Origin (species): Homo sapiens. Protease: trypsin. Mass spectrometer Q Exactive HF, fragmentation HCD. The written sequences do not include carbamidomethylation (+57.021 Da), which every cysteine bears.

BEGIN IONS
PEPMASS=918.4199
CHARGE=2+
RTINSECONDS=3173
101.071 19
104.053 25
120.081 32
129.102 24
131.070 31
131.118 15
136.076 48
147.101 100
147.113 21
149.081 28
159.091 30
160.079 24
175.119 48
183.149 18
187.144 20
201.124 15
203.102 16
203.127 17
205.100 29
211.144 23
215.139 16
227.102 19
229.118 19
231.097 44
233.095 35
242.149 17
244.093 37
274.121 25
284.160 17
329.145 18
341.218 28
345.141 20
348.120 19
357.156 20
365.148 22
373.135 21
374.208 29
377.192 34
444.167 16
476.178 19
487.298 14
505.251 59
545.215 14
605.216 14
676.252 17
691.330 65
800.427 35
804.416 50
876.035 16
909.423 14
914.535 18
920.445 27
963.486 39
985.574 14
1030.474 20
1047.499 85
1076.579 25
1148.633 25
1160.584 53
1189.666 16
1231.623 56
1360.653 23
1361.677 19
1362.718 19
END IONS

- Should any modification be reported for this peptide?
  Modified: yes (oxidation on W13).

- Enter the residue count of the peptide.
  Residue count: 14.

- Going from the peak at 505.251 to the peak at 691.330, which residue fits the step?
  Measured gap 186.079 versus residue mass 186.079: a match to tryptophan (W).

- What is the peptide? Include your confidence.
  MTDQEAIQDLWQW(+15.99)R
Posterior probability: 90%

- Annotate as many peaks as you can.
  101.071  imm. Q
104.053  imm. M
159.091  imm. W
175.119  y1
205.100  a2
233.095  b2
329.145  int QEA
345.141  int TDQ
348.120  b3
373.135  int DQE
377.192  y2
476.178  b4
505.251  y3
605.216  b5
676.252  b6
691.330  y4
804.416  y5
909.423  parent-H2O++
1030.474  y7-NH3
1047.499  y7
1160.584  y8
1231.623  y9
1360.653  y10

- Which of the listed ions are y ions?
  y1, y2, y3, y4, y5, y7, y8, y9 and y10.

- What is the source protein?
  Nucleophosmin (NPM1, P06748), residues 278 to 291.